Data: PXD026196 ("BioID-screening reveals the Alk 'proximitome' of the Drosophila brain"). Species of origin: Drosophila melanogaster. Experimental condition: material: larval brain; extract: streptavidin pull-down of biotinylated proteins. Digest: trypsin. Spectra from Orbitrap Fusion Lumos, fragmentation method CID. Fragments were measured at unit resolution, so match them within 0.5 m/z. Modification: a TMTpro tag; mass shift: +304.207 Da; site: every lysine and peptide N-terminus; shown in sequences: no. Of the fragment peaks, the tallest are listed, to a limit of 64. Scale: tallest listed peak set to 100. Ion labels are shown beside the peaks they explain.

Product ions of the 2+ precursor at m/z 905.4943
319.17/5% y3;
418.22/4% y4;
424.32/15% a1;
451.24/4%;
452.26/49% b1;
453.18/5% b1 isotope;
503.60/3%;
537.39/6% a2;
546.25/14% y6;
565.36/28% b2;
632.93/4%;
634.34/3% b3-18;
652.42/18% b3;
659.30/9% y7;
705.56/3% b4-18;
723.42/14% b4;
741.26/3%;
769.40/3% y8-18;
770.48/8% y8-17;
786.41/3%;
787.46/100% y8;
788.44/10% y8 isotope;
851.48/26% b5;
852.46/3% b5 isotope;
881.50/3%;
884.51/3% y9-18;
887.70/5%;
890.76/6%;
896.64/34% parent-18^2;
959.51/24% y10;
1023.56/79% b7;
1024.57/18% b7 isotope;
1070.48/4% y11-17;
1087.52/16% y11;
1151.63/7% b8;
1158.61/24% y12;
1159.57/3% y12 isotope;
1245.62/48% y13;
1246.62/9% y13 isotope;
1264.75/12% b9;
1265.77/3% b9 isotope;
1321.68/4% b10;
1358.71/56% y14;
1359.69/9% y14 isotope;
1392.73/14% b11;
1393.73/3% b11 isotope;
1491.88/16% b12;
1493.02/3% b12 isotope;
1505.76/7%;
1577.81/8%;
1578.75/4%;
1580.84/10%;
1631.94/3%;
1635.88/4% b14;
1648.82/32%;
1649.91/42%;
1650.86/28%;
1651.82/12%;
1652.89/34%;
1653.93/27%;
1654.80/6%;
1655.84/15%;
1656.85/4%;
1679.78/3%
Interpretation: FLSAQGDQLGAVGSR
Posterior probability: 99%
Mods: only the fixed ones | Formula: C72[13C]7H129N21[15N]2O25 | Error: +1.9 ppm | Share of listed intensity explained: 73% | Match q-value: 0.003 | Source protein: GM14617p (Mccc1, Q9V9T5) | Location: 611-625